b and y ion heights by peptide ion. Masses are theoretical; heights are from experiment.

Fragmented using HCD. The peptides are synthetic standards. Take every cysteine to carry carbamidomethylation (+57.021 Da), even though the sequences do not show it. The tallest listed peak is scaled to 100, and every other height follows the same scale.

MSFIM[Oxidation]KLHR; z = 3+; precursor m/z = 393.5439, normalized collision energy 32
175.1190 / 100 "y1"
553.3569 / 83 "y4"
425.2619 / 70 "y3"
312.1779 / 59 "y2"
700.3923 / 43 "y5"
350.6998 / 37 "y5²⁺"
407.2418 / 37 "y6²⁺"
524.2921 / 22 "y8²⁺"
813.4764 / 17 "y6"
480.7760 / 14 "y7²⁺"
219.0798 / 13 "b2"
277.1821 / 7 "y4²⁺"
213.1346 / 3 "y3²⁺"
366.1482 / 1 "b3"

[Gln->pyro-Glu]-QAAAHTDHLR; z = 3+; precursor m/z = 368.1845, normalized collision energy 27
389.7014 / 100 "y6²⁺"
460.7385 / 70 "y8²⁺"
425.2199 / 49 "y7²⁺"
641.3365 / 45 "y5"
288.2030 / 29 "y2"
321.1719 / 24 "y5²⁺"
213.1346 / 22 "y3²⁺"
175.1190 / 17 "y1"
183.0764 / 16 "b2"
425.2619 / 16 "y3"
540.2889 / 16 "y4"
254.1135 / 10 "b3"
496.2570 / 9 "y9²⁺"
678.2842 / 9 "b7"
270.6481 / 7 "y4²⁺"
462.2096 / 5 "b5"
778.3954 / 5 "y6"
408.1752 / 2 "b8²⁺"

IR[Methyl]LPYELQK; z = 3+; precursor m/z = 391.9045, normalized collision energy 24
397.2922 / 100 "b3"
517.2980 / 53 "y4"
388.2554 / 31 "y3"
657.4083 / 27 "b5"
247.6761 / 21 "b4²⁺"
680.3614 / 21 "y5"
147.1128 / 12 "y1"
284.2081 / 12 "b2"
389.2107 / 10 "y6²⁺"
530.8111 / 10 "y8²⁺"
786.4509 / 10 "b6"
275.1714 / 9 "y2"
199.1497 / 8 "b3²⁺"
393.7291 / 6 "b6²⁺"
494.3449 / 4 "b4"
777.4141 / 4 "y6"
194.6314 / 3 "y3²⁺"
259.1526 / 2 "y4²⁺"
329.2078 / 2 "b5²⁺"

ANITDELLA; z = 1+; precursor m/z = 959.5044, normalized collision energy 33
186.0873 / 100 "b2"
644.2886 / 73 "b6"
299.1714 / 62 "b3"
757.3727 / 50 "b7"
400.2191 / 36 "b4"
515.2460 / 32 "b5"
870.4567 / 12 "b8"
203.1390 / 8 "y2"

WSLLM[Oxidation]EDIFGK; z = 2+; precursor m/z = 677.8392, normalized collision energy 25
855.3917 / 100 "y7"
968.4758 / 97 "y8"
1081.5598 / 82 "y9"
274.1186 / 64 "b2"
204.1343 / 63 "y2"
1168.5918 / 63 "y10"
351.2027 / 62 "y3"
541.2836 / 50 "y9²⁺"
708.3563 / 41 "y6"
387.2027 / 26 "b3"
464.2867 / 20 "y4"
484.7415 / 20 "y8²⁺"
579.3137 / 18 "y5"
500.2867 / 15 "b4"
147.1128 / 11 "y1"
584.7996 / 10 "y10²⁺"
891.3917 / 9 "b7"
1004.4758 / 9 "b8"
1151.5442 / 6 "b9"
428.1995 / 5 "y7²⁺"
647.3221 / 5 "b5"
776.3647 / 3 "b6"
1208.5657 / 2 "b10"